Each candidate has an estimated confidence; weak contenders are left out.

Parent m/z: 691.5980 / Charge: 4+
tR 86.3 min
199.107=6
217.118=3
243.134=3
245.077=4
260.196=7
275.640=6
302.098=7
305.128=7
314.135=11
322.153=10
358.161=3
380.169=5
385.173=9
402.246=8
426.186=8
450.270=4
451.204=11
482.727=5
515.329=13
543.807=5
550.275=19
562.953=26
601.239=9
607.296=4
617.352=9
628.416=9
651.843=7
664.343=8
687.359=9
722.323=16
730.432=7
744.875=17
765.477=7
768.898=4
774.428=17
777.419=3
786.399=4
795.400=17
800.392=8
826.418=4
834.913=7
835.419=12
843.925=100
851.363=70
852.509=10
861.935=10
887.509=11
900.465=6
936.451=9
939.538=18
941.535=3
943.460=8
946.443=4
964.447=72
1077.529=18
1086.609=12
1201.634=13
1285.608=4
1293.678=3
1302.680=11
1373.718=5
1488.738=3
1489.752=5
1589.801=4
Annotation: 402.246 [y3], 515.329 [y4], 628.416 [y5], 765.477 [y6], 852.509 [y7], 939.538 [y8], 1086.609 [y9], 543.807 [y9^2], 1201.634 [y10], 1302.680 [y11], 651.843 [y11^2], 1373.718 [y12], 687.359 [y12^2], 1488.738 [y13], 744.875 [y13^2], 1589.801 [y14], 795.400 [y14^2], 843.925 [y15^2], 562.953 [y15^3], 900.465 [y16^2], 380.169 [b4], 451.204 [b5], 550.275 [b6], 275.640 [b6^2], 607.296 [b7], 722.323 [b8], 851.363 [b9], 426.186 [b9^2], 964.447 [b10], 482.727 [b10^2], 1077.529 [b11], 786.399 [y14-18^2], 834.913 [y15-18^2], 835.419 [y15-17^2], 946.443 [b10-18], 936.451 [a10], 199.107 [int PT], 243.134 [int EL], 245.077 [int DE], 302.098 [int GDE], 314.135 [int PTD], 358.161 [int DEL], 385.173 [int PTDA], 1489.752 [y13 iso1]
First choice: HGGQAVGDELIPTDATDFSSHLLNIR [0.99]
Chemical formula: C119H187N35O41; Mass error: +0.2 ppm; Bond coverage: 20 of 25; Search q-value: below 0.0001; From protein: Amino acid/amide ABC transporter substrate-binding protein, HAAT family (Pden_3574, A1B7Z8); Species: Paracoccus denitrificans

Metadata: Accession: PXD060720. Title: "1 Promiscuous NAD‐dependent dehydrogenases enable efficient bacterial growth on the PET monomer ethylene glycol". The sample originates from Paracoccus denitrificans SD1. The sample: material: cells. Proteins were proteolysed with trypsin. For these measurements the instrument was Orbitrap Exploris 480 and fragmentation was done by HCD.